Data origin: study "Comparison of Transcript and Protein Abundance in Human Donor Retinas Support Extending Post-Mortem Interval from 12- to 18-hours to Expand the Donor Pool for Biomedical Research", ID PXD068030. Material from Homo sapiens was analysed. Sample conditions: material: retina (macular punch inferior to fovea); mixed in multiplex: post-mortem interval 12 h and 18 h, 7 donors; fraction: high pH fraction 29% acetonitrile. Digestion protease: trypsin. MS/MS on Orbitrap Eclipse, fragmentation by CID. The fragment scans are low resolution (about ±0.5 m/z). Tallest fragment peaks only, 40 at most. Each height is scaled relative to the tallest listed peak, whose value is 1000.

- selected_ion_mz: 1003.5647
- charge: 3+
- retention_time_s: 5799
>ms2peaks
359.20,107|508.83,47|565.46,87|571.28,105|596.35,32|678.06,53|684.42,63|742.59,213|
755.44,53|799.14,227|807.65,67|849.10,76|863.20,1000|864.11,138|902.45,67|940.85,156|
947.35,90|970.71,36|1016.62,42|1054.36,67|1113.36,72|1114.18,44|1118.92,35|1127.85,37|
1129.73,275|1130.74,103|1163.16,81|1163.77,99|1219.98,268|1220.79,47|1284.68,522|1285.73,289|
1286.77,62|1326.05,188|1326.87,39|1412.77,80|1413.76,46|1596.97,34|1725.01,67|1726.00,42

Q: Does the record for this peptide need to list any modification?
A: Yep: a TMTpro tag on the N-terminus.

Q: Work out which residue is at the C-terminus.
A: The residue is arginine (R).

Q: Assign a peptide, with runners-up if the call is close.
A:
1) (+304.21)-RVDIEVLPQELQPALTFALPDPSR (prob. 99%)

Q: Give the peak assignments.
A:
  359.20 y3
  571.28 y5
  684.42 y6
  755.44 y7
  902.45 y8
  1284.68 y12
  1412.77 y13
  940.85 y17^2
  1016.62 b6
  508.83 b6^2
  1129.73 b7
  565.46 b7^2
  678.06 b9^2
  742.59 b10^2
  1596.97 b11
  799.14 b11^2
  1725.01 b12
  863.20 b12^2
  947.35 b14^2
  1054.36 b16^2
  1127.85 b17^2
  1163.16 b18^2
  1219.98 b19^2
  1326.05 b21^2
  1130.74 b7 M+1
  1285.73 y12 M+1
  1413.76 y13 M+1
  1726.00 b12 M+1

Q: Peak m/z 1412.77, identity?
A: m/z 1412.77: y13, the last 13 residues (QPALTFALPDPSR), charge 1+.